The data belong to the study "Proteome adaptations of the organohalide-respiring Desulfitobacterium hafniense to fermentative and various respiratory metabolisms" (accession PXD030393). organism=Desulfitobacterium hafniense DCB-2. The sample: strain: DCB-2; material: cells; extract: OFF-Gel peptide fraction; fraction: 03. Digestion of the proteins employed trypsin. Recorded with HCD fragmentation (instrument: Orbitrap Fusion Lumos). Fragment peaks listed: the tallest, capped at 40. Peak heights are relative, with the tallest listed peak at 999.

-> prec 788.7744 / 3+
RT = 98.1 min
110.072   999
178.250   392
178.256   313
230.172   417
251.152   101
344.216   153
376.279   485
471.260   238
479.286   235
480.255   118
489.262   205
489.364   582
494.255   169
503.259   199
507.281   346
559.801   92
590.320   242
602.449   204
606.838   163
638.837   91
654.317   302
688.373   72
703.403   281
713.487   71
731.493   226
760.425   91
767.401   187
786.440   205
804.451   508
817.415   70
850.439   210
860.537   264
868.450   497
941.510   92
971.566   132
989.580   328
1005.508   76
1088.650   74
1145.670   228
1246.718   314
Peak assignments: y1 +K[+229.1629] = 376.279, y2 +L = 489.364, y3 +I = 602.449, y4 +E = 731.493, y5 +E = 860.537, y6 +E = 989.580, y7 +V = 1088.650, y8 +G = 1145.670, y9 +T = 1246.718, b1 +[+229.1629]-N = 344.216, b2 +Y = 507.281, b3 +M[+15.9949] = 654.317, b4 +L = 767.401, b5 +T = 868.450, b6 +H = 1005.508, b6 2+ = 503.259, b7 2+ +L = 559.801, b9 2+ +TG = 638.837, b10 2+ +V = 688.373, b12 2+ +EE = 817.415, y4-H2O = 713.487, y6-H2O = 971.566, b3-CH4SO = 590.320, b4-CH4SO = 703.403, b5-CH4SO = 804.451, b5-H2O = 850.439, b6-CH4SO = 941.510, b6-H2O 2+ = 494.255, a2 = 479.286, HL internal = 251.152, immonium H = 110.072, cleaved tag = 230.172
Ranked matches:
* [+229.1629]-NYM[+15.9949]LTHLTGVEEEILK[+229.1629]: secure, 99%
Elemental formula: C100[13C]8H176N22[15N]2O32S
Monoisotopic mass: 2363.2812 Da
Precursor error: +8.5 ppm
Matched intensity: 83%
Cleavages seen: 15 of 15
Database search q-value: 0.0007
Protein match: GntR domain protein (Dhaf_3404, B8FPJ0)
Precursor neutral mass: 2363.301 Da
Stretches of unproven order: none